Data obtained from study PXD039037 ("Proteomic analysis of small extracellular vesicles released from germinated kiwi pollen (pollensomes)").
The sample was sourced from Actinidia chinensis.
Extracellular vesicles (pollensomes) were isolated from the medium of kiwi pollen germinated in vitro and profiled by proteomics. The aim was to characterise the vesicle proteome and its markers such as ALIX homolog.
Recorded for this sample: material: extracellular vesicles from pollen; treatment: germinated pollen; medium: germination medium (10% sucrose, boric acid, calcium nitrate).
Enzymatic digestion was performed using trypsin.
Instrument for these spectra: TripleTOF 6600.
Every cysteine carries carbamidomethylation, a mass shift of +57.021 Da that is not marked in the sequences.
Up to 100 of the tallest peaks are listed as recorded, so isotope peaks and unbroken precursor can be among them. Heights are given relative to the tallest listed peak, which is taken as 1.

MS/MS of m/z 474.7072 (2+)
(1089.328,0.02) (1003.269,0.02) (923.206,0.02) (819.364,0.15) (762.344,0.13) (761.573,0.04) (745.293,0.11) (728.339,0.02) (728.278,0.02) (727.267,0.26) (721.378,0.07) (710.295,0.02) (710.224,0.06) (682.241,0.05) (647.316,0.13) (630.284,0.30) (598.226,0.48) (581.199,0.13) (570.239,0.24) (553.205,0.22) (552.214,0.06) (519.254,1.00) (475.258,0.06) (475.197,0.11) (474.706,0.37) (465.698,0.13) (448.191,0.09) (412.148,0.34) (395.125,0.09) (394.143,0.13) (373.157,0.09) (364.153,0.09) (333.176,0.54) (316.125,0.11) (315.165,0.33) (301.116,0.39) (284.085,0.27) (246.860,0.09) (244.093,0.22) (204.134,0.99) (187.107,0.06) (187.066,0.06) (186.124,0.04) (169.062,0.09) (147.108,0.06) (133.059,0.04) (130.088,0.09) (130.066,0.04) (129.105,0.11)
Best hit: EGDQWEGK (0.99)
Chemical formula: C40H57N11O16 | Mass error: +1.4 ppm | Intensity explained: 76% | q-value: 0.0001 | Order not fixed by the main ion series: G7-K8
Peak identities:
y1-NH3	130.09
b2-H2O	169.06
y2-H2O	186.12
y2-NH3	187.11
y2	204.13
int DQ	244.09
b3-H2O	284.09
int GDQ	301.12
y3-H2O	315.17
y3	333.18
y6-NH3(2+)	373.16
b4-H2O	412.15
precursor-H2O(2+)	465.70
precursor(2+)	474.71
y4	519.25
b5-H2O	598.23
y5-NH3	630.28
y5	647.32
b6-H2O	727.27
b6	745.29
y6	762.34
y7	819.36